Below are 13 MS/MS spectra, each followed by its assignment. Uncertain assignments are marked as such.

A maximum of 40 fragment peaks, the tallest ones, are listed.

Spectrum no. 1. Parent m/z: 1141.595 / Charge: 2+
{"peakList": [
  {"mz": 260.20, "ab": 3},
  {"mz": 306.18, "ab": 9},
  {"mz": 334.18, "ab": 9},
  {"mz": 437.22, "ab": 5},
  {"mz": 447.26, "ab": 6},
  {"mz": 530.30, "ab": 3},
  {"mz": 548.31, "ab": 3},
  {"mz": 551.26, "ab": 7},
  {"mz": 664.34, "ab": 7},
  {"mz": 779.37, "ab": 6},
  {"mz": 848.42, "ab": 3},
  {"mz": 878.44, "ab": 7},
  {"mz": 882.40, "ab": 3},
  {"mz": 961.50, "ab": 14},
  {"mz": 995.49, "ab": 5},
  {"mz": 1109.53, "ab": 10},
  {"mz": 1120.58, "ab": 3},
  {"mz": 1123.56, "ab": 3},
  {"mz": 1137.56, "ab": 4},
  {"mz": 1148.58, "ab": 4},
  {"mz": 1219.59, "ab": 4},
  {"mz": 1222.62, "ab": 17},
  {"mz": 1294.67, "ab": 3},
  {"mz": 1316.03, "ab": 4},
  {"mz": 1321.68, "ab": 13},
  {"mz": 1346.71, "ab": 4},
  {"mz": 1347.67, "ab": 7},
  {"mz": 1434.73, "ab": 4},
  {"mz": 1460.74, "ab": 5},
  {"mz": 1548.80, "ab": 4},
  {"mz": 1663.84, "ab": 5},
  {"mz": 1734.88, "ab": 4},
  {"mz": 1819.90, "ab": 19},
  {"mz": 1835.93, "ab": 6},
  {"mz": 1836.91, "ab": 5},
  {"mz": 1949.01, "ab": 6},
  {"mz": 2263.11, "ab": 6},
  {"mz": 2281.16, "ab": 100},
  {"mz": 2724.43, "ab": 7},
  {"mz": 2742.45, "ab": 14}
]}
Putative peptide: [Carbamidomethyl]-IYLTADNLVLNLQDESFTR
Match confidence: 0.70
What each peak is:
- y10, 1222.62
- b8, 961.50
- y11, 1321.68
- y9, 1109.53
- b2, 334.18
- a2, 306.18
- y17, 1949.01
- y16, 1835.93
- b3, 447.26
- y14, 1663.84
- y8, 995.49
- y13, 1548.80
- y15, 1734.88
- b7, 848.42
- y7, 882.40
- b4, 548.31
- b4-H2O, 530.30

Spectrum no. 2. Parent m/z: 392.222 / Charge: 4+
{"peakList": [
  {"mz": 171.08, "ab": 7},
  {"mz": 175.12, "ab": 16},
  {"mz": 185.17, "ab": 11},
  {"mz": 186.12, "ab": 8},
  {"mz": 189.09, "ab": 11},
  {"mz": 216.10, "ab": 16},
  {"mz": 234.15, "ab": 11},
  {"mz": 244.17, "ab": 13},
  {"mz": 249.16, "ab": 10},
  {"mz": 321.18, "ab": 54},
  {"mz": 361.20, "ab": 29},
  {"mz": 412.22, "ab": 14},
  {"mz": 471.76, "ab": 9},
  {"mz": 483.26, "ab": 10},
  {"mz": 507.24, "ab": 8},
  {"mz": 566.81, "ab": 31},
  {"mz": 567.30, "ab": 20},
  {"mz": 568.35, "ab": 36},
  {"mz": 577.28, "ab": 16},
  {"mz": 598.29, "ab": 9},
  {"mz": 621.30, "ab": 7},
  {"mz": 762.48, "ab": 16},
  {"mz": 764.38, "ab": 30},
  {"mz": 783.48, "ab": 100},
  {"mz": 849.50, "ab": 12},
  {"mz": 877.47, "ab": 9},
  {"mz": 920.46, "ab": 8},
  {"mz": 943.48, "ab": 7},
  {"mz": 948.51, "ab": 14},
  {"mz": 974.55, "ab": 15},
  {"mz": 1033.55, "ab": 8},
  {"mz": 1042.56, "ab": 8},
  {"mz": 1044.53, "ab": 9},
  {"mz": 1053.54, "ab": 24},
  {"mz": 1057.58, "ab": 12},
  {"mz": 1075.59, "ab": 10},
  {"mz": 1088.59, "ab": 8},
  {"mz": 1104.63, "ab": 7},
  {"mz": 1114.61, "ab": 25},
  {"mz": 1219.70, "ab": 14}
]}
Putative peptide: [Carbamidomethyl]-VLKQVHPDTGISSK
Match confidence: 0.20
Could also be: VLK[Carbamidomethyl]QVHPDTGISSK, 0.05; VLKQVHPD[Carbamidomethyl]TGISSK, 0.05
Too few site-determining ions to place the modification firmly.
What each peak is for the leading candidate:
- y3, 321.18
- b10++, 566.81
- b10-H2O, 1114.61
- b8, 974.55
- b9-H2O, 1057.58
- y2, 234.15
- b9, 1075.59

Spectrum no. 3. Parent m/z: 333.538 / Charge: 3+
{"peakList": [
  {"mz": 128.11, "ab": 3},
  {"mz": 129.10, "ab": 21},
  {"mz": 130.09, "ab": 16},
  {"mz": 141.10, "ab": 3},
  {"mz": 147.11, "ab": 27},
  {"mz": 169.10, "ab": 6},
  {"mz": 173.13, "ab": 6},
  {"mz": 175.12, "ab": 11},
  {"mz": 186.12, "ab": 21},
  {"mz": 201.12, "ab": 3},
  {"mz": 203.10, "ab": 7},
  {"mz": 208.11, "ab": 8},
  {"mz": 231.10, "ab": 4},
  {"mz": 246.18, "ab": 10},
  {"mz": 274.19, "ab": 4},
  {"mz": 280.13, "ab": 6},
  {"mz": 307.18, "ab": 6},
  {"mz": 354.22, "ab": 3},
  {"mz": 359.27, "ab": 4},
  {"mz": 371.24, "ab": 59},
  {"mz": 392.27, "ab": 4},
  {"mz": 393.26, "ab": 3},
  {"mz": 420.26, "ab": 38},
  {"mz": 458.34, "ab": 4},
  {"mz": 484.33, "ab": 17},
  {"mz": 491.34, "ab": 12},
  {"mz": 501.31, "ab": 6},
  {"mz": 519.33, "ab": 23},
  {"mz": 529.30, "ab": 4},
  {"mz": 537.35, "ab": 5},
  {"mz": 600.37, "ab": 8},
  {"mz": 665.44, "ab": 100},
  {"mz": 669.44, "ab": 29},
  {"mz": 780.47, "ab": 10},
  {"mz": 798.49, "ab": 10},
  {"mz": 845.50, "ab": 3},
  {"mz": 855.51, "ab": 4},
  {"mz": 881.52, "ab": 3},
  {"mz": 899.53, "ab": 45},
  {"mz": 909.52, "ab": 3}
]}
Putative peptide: VTEK[Carbamidomethyl]IPVR
Match confidence: 0.75
What each peak is:
- y3, 371.24
- y7, 899.53
- y5, 669.44
- y3++, 186.12
- y4, 484.33
- y1, 175.12
- y6, 798.49
- y6-H2O, 780.47
- a2, 173.13
- internal TEK[Carbamidomethyl]I, 529.30
- y2, 274.19
- y7-H2O, 881.52
- b2, 201.12
- y3-NH3, 354.22

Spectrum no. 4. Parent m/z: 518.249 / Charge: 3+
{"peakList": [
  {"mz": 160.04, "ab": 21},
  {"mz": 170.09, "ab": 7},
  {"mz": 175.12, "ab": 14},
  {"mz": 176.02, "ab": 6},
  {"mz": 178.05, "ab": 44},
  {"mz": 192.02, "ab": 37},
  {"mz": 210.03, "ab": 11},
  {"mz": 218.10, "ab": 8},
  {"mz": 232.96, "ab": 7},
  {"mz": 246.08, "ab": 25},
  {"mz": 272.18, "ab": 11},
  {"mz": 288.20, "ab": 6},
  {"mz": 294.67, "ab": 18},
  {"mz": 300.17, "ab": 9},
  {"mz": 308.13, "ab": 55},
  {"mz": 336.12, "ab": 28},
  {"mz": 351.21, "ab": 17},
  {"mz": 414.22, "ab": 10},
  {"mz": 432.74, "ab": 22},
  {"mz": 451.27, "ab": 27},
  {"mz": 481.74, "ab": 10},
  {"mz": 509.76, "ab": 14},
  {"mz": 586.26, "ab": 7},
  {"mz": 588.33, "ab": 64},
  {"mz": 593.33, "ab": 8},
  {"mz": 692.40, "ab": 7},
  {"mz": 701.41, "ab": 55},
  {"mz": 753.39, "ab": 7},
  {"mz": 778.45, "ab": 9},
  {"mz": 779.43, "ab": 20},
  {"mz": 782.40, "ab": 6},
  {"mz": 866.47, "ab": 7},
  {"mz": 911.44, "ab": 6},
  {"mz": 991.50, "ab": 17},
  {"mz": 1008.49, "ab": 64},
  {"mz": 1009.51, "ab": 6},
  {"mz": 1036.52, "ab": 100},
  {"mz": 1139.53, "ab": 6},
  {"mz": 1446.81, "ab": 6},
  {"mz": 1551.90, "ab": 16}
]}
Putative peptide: LWNMPENN[Deamidated]GLHAR
Match confidence: 0.75
Could also be: LWNMPEN[Deamidated]NGLHAR, 0.15
Too few site-determining ions to place the modification firmly.
What each peak is for the leading candidate:
- y9, 1008.49
- y1, 175.12
- a2, 272.18
- b3, 414.22
- b2, 300.17
- y7, 782.40
- y10, 1139.53
- y8, 911.44

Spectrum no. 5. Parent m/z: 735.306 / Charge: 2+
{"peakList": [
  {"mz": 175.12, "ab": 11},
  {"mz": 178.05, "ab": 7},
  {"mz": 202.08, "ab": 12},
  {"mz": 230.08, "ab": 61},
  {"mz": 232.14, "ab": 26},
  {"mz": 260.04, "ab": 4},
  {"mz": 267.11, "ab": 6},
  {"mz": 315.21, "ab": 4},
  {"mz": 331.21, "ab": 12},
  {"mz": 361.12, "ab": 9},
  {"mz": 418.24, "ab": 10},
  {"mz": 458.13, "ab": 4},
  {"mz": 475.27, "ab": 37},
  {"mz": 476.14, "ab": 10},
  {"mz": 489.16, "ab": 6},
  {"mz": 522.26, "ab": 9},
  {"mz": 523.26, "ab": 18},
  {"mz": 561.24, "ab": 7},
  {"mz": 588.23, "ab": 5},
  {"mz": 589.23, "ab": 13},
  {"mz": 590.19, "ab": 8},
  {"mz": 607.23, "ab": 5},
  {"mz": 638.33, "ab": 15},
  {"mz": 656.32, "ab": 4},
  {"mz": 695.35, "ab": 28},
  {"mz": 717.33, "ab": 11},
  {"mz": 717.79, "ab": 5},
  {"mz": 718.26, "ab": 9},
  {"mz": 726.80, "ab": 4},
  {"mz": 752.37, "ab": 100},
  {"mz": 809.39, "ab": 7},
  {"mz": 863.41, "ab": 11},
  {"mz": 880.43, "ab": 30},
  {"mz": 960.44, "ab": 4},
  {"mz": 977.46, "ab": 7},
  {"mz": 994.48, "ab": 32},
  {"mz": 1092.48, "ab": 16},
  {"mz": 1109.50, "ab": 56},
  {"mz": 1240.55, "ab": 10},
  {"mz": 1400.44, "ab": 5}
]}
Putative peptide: [Carbamidomethyl]-DGMDNQGGYGSVGR
Match confidence: 0.70
What each peak is:
- y8, 752.37
- b2, 230.08
- y11, 1109.50
- y5, 475.27
- y10, 994.48
- y9, 880.43
- y7, 695.35
- y2, 232.14
- y11-NH3, 1092.48
- y6, 638.33
- a2, 202.08
- y3, 331.21
- y1, 175.12
- y9-NH3, 863.41
- b4, 476.14
- y12, 1240.55
- y4, 418.24
- b3, 361.12
- b5, 590.19
- y10-NH3, 977.46
- b4-H2O, 458.13
- precursor-NH3++, 726.80

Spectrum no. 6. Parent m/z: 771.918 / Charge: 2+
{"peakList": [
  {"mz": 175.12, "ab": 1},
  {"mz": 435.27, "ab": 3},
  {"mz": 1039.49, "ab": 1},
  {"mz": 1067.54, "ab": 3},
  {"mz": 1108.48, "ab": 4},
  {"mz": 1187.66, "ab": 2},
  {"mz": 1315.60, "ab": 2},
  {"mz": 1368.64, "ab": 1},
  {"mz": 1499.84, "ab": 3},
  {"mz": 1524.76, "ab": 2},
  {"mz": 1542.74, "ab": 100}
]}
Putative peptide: [Carbamyl]-PSKGPLQSVQVFGR
Match confidence: 0.25
Could also be: PSK[Carbamyl]GPLQSVQVFGR, 0.10
Too few site-determining ions to place the modification firmly.
What each peak is for the leading candidate:
- y11, 1187.66
- y1, 175.12

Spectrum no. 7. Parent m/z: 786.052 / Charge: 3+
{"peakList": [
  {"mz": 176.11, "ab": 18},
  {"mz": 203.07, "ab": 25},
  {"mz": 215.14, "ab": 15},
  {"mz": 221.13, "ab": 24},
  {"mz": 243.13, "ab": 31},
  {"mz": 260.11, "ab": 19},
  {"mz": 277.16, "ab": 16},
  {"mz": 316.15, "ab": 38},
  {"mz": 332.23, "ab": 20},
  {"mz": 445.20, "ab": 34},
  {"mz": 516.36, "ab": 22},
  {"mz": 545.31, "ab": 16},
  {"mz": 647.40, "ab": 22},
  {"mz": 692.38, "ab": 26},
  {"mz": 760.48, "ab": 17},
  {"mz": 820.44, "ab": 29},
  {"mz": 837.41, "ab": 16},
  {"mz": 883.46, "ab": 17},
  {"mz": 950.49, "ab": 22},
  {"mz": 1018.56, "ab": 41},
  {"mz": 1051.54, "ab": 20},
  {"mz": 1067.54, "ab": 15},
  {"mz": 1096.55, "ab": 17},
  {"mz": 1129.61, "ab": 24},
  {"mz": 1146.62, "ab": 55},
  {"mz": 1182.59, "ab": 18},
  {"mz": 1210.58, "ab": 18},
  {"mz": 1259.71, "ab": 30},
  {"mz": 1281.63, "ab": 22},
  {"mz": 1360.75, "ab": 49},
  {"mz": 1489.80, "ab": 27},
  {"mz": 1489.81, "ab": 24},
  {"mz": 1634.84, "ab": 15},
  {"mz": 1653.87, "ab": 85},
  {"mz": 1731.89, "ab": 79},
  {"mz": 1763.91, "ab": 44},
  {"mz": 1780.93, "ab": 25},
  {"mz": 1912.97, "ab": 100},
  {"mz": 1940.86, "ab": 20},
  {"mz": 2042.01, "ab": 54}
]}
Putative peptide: SDLEMQYETLQEELMALK[Carbamidomethyl]K
Match confidence: 0.70
Could also be: SDLEMQYETLQEELMALKK[Carbamidomethyl], 0.05
Too few site-determining ions to place the modification firmly.
What each peak is for the leading candidate:
- y9, 1146.62
- y11, 1360.75
- y14-NH3, 1763.91
- y8, 1018.56
- b3, 316.15
- b4, 445.20
- internal LE, 243.13
- y10, 1259.71
- y12, 1489.80
- b2, 203.07
- y14, 1780.93
- y9-NH3, 1129.61
- y4, 516.36
- y5, 647.40
- y2, 332.23
- internal MQ, 260.11
- y6, 760.48
- internal TL, 215.14
- y13-H2O, 1634.84

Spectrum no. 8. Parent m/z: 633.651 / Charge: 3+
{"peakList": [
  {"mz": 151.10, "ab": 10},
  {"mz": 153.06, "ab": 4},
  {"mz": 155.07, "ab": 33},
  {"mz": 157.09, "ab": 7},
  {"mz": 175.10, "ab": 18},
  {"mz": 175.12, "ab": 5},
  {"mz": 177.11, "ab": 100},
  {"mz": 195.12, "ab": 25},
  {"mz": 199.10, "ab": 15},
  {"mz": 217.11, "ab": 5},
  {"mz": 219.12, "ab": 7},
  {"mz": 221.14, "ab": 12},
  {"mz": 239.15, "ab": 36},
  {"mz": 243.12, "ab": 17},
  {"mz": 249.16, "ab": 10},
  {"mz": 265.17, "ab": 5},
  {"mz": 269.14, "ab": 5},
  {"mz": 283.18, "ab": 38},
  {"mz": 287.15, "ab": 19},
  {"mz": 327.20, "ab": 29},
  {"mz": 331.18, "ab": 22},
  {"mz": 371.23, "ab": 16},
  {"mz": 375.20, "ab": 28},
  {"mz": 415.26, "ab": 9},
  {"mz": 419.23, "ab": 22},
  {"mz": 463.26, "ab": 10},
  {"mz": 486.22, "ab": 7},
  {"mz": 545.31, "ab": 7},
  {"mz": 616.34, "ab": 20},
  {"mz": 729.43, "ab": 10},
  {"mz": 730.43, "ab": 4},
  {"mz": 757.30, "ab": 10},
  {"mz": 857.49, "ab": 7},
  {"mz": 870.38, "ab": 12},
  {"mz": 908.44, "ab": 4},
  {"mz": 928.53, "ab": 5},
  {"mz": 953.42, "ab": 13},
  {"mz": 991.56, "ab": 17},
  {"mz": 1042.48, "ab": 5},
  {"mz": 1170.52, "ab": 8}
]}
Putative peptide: C[Carbamidomethyl]DRVDQ[Ammonia-loss]LTAQLADLAAR
Match confidence: 0.70
What each peak is:
- y6, 616.34
- b8-H2O, 953.42
- b7, 870.38
- y7, 729.43
- b6, 757.30
- b10, 1170.52
- y8, 857.49
- y5, 545.31
- b8++, 486.22
- b9, 1042.48
- y9, 928.53
- y1, 175.12

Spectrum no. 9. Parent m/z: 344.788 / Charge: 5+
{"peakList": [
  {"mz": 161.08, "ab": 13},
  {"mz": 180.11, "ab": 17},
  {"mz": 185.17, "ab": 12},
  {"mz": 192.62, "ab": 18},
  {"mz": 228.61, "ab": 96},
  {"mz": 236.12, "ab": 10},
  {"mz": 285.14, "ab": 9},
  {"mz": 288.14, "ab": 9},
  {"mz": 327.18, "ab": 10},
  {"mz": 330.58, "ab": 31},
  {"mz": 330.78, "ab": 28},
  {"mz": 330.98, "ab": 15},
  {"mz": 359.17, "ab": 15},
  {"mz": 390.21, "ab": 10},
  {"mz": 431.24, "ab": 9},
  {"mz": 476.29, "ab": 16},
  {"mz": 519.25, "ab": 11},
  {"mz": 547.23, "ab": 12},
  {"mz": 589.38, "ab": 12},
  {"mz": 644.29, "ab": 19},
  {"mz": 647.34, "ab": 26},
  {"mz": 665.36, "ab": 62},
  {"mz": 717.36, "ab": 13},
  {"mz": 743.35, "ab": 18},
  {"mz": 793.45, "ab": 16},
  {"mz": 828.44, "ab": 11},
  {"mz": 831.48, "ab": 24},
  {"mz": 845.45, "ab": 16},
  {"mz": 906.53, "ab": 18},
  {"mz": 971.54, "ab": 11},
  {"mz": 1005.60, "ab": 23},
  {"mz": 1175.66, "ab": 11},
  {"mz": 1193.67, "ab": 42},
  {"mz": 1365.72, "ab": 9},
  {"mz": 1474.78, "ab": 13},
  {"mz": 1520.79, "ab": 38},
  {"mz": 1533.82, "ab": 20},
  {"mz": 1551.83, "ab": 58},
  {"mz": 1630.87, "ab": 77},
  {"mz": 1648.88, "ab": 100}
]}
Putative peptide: APSRN[Deamidated]GMVLKPHFHK
Match confidence: 0.90
What each peak is:
- y14, 1648.88
- y14-H2O, 1630.87
- y5, 665.36
- y13, 1551.83
- y10, 1193.67
- y14^5, 330.58
- y14^5 iso1, 330.78
- y8, 1005.60
- y13-H2O, 1533.82
- internal PSRN[Deamidated]GM, 644.29
- y7, 906.53
- y6, 793.45
- y14^5 iso2, 330.98
- internal PHFH, 519.25
- y3, 431.24
- internal GMV, 288.14
- internal HF, 285.14

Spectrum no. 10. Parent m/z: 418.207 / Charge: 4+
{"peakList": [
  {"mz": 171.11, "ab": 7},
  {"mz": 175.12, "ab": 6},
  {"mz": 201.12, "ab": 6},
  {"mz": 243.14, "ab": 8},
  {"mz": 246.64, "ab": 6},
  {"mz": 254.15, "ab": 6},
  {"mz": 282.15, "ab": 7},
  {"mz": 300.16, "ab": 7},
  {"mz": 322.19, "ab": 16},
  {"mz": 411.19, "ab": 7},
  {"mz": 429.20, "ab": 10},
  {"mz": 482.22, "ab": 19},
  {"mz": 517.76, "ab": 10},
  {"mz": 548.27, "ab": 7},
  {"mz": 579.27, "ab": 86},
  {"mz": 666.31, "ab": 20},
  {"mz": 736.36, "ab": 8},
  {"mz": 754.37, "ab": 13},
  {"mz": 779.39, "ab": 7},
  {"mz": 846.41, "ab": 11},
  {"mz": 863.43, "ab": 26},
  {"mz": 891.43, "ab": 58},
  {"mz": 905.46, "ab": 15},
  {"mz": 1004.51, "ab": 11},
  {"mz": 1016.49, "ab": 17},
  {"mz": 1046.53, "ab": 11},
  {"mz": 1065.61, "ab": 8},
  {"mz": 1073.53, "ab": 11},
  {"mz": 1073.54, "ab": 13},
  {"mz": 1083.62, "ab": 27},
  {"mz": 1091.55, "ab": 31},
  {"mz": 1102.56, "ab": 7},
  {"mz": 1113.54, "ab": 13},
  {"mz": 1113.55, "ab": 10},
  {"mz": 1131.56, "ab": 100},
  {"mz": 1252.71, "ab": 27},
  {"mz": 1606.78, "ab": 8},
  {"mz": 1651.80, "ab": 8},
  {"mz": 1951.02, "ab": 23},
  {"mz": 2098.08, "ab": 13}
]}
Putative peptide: [Carbamidomethyl]-HKNMSVHLSPC[Carbamidomethyl]FR
Match confidence: 0.45
Could also be: HK[Carbamidomethyl]NMSVHLSPC[Carbamidomethyl]FR, 0.15; H[Carbamidomethyl]KNMSVHLSPC[Carbamidomethyl]FR, 0.10
Too few site-determining ions to place the modification firmly.
What each peak is for the leading candidate:
- y4, 579.27
- b7, 891.43
- b9, 1091.55
- a7, 863.43
- y5, 666.31
- y3, 482.22
- y2, 322.19
- b6, 754.37
- b8, 1004.51
- b9-H2O, 1073.53
- b6-H2O, 736.36
- y6, 779.39
- y9, 1102.56
- y1, 175.12
- internal LS, 201.12

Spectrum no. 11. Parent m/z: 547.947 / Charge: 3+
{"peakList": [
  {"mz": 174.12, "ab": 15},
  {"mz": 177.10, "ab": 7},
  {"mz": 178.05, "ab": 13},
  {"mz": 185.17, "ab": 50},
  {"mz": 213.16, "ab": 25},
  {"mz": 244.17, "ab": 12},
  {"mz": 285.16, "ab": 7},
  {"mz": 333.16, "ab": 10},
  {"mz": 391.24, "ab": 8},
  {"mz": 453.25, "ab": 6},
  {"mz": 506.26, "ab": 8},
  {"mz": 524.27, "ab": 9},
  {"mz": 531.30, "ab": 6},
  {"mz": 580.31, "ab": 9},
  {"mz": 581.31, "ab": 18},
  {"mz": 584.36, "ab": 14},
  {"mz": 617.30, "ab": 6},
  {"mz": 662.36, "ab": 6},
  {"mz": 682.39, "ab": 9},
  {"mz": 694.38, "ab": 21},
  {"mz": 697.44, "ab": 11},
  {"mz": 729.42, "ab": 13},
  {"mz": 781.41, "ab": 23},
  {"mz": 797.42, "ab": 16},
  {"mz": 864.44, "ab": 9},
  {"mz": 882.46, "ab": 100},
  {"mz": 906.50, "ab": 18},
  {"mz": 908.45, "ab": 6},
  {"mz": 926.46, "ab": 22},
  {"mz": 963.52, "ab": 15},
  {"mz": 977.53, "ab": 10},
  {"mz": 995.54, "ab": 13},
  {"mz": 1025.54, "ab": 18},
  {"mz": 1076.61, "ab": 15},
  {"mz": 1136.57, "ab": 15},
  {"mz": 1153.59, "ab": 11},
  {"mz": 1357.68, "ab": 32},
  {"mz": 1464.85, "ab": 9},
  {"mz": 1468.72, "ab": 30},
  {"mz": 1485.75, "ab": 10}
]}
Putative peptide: [Carbamidomethyl]-VQGFQVEYKDFPK
Match confidence: 0.85
What each peak is:
- y11, 1357.68
- y12-NH3, 1468.72
- y7, 926.46
- y8, 1025.54
- y6, 797.42
- b9, 1136.57
- y2, 244.17
- y9, 1153.59
- y12, 1485.75
- internal QGF, 333.16
- y3, 391.24
- y4, 506.26
- b2, 285.16
- y7-H2O, 908.45
- b5, 617.30

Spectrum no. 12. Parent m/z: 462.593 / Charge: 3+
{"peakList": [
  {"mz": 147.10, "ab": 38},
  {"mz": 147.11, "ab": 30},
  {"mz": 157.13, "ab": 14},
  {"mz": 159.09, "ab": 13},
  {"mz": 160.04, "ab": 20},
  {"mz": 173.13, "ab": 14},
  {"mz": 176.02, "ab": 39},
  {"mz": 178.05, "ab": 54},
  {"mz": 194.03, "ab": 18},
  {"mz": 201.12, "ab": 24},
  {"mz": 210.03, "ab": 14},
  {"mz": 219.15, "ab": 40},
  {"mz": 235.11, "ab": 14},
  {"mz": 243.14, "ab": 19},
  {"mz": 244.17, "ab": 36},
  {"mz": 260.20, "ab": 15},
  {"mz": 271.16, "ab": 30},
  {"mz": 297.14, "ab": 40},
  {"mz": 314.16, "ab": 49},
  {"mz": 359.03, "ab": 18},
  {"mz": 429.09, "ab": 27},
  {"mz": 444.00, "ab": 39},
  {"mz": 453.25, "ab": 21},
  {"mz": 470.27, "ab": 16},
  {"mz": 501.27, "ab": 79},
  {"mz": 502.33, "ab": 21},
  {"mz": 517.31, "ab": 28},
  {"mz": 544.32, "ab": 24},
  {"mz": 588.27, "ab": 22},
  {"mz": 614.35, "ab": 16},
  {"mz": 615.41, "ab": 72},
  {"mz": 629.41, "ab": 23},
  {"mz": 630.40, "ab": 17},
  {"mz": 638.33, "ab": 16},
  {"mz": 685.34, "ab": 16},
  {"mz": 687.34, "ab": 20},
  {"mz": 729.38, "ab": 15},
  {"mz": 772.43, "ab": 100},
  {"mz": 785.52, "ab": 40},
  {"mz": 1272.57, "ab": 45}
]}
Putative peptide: LAELEEALQK[Carbamyl]AK
Match confidence: 0.25
Could also be: LAELEEALQKAK[Carbamyl], 0.15
Too few site-determining ions to place the modification firmly.
What each peak is for the leading candidate:
- y1, 147.11
- y4, 517.31
- y2-NH3, 201.12
- y5, 630.40
- b6, 685.34
- a2, 157.13

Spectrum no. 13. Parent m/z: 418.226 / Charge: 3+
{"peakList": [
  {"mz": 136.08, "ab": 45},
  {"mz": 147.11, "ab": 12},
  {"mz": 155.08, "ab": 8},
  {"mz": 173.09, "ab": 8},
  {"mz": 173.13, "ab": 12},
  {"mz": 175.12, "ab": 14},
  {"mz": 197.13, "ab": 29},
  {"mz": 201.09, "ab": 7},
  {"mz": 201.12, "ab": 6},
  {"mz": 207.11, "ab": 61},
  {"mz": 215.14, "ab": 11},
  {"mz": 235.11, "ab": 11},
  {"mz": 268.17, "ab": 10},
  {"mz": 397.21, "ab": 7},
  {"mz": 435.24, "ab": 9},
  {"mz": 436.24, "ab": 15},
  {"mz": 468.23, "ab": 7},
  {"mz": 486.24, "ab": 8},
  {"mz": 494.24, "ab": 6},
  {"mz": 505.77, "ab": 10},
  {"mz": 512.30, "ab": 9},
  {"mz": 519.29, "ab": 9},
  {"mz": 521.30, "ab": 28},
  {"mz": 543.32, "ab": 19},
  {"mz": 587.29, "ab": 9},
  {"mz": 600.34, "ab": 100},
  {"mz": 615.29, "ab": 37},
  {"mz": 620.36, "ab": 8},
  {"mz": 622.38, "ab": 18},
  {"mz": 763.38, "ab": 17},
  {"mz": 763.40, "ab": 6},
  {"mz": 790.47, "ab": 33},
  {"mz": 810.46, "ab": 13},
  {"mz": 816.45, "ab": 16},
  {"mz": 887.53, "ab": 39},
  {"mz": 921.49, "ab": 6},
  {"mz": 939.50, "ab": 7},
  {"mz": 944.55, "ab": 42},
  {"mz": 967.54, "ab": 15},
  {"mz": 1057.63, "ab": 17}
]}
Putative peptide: EIAENALGK[Carbamyl]HK
Match confidence: 0.40
What each peak is:
- y7, 810.46
- y1, 147.11
- a2, 215.14
- y9++, 505.77
- y4, 512.30
- y8, 939.50
- y8-H2O, 921.49

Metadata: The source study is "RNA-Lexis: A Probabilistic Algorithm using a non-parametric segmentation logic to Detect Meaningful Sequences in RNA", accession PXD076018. Derived from Homo sapiens. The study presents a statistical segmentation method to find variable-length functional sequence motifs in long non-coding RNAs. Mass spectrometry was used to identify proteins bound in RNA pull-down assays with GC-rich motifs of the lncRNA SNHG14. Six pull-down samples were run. The digesting enzyme was trypsin. The measurements were made on Orbitrap Exploris 480. Peaks come from MaxQuant's processed lists, in which most multiply charged fragments are given as 1+.